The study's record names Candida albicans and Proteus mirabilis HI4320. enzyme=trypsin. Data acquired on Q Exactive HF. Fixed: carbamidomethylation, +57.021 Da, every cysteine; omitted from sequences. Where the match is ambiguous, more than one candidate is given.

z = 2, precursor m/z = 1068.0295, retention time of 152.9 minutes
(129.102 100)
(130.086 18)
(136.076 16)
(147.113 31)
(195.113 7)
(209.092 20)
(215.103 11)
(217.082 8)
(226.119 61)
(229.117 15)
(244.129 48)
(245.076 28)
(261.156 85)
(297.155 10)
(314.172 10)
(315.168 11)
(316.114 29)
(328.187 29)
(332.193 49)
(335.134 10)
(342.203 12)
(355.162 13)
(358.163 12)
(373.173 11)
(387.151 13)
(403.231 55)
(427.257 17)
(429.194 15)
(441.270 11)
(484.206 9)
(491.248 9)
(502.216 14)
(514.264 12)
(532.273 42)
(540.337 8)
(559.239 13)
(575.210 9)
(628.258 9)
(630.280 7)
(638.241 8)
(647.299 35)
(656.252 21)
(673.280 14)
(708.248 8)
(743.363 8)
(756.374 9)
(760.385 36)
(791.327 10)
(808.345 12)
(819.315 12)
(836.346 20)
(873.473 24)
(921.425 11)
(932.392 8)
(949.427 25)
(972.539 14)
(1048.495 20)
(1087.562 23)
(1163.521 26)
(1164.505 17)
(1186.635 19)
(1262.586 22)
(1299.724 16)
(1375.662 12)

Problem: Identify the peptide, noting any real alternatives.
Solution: KDEEGNYLVDVILDEAANK (0.99)

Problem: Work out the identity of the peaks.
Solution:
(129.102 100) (y1-H2O)
(130.086 18) (y1-NH3)
(136.076 16) (immonium Y)
(147.113 31) (y1)
(195.113 7) (n/a)
(209.092 20) (n/a)
(215.103 11) (internal-VD)
(217.082 8) (internal-DE-CO)
(226.119 61) (b2-H2O)
(229.117 15) (internal-LD)
(244.129 48) (b2)
(245.076 28) (internal-DE)
(261.156 85) (y2)
(297.155 10) (n/a)
(314.172 10) (internal-VDV)
(315.168 11) (y3-NH3)
(316.114 29) (internal-EEG)
(328.187 29) (internal-LVD)
(332.193 49) (y3)
(335.134 10) (internal-GNY)
(342.203 12) (internal-ILD)
(355.162 13) (b3-H2O)
(358.163 12) (internal-LDE)
(373.173 11) (b3)
(387.151 13) (internal-DEAA)
(403.231 55) (y4)
(427.257 17) (internal-LVDV)
(429.194 15) (n/a)
(441.270 11) (internal-DVIL)
(484.206 9) (b4-H2O)
(491.248 9) (internal-YLVD)
(502.216 14) (b4)
(514.264 12) (y5-H2O)
(532.273 42) (y5)
(540.337 8) (n/a)
(559.239 13) (b5)
(575.210 9) (n/a)
(628.258 9) (n/a)
(630.280 7) (y6-NH3)
(638.241 8) (n/a)
(647.299 35) (y6)
(656.252 21) (b6-NH3)
(673.280 14) (b6)
(708.248 8) (n/a)
(743.363 8) (y7-NH3)
(756.374 9) (n/a)
(760.385 36) (y7)
(791.327 10) (n/a)
(808.345 12) (a7)
(819.315 12) (b7-NH3)
(836.346 20) (b7)
(873.473 24) (y8)
(921.425 11) (n/a)
(932.392 8) (b8-NH3)
(949.427 25) (b8)
(972.539 14) (y9)
(1048.495 20) (b9)
(1087.562 23) (y10)
(1163.521 26) (b10)
(1164.505 17) (n/a)
(1186.635 19) (y11)
(1262.586 22) (b11)
(1299.724 16) (y12)
(1375.662 12) (b12)

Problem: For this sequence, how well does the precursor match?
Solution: By calculation the m/z is 1068.0288, which means an error of +0.7 ppm.

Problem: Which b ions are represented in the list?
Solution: b2, b3, b4, b5, b6, b7, b8, b9, b10, b11 and b12.

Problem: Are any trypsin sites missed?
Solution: Yes: after K1 (1 in all).

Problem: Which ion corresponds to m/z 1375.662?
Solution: m/z 1375.662: b12, the first 12 residues (KDEEGNYLVDVI), charge 1+.